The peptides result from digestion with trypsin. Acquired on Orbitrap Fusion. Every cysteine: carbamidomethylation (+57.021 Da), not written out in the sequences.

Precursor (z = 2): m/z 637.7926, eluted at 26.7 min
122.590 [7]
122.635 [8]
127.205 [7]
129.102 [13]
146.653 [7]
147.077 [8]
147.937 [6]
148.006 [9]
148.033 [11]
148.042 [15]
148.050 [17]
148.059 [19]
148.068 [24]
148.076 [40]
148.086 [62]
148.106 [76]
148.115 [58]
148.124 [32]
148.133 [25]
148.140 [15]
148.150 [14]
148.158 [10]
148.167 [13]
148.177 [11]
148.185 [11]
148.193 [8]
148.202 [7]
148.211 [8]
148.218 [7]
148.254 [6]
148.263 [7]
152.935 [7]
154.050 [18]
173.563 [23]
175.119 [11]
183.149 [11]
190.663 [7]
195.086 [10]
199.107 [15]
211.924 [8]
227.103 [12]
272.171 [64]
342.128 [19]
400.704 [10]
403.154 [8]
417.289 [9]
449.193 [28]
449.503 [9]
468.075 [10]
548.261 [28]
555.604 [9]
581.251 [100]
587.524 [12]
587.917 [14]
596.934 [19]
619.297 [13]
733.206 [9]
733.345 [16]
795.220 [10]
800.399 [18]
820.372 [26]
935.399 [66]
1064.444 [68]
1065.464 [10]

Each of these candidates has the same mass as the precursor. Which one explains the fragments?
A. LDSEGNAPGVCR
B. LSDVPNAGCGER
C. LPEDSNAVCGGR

C.

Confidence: very strong
Peaks accounted for: 175.119 y1, 183.149 a2, 342.128 int(PED), 449.193 y4, 548.261 y5, 581.251 y11++, 619.297 y6, 733.345 y7, 820.372 y8, 935.399 y9, 1064.444 y10